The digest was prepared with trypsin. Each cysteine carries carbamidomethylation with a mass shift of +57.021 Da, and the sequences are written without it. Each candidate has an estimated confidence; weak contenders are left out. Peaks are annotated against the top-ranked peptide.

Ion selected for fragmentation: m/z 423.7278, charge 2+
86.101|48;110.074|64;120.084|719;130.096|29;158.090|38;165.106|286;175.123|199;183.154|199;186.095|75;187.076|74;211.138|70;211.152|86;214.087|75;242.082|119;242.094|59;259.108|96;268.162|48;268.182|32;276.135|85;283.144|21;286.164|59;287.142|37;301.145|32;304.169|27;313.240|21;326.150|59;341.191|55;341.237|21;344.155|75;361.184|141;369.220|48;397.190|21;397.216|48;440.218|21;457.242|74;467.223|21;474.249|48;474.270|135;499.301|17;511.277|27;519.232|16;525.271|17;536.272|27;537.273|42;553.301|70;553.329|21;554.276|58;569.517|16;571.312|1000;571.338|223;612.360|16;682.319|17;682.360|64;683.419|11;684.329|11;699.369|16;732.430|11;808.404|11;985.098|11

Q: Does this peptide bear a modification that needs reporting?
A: No modification to report.

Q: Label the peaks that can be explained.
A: 361.184 y(3) +GER, 474.270 y(4) +L, 571.312 y(5) +P, 286.164 y(5)(2+), 699.369 y(6) +Q, 276.135 b(2) +FQ, 158.090 y(1)-NH3, 344.155 y(3)-NH3, 457.242 y(4)-NH3, 553.301 y(5)-H2O, 682.360 y(6)-NH3, 341.191 y(6)-H2O(2+), 259.108 b(2)-NH3

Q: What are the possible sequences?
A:
1. FQPLGER	0.98

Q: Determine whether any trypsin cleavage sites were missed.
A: No.

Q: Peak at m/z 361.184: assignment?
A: The ion at m/z 361.184 is y(3), corresponding to the last 3 residues (GER), charge 1+.

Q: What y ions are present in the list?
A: y3, y4, y5 and y6.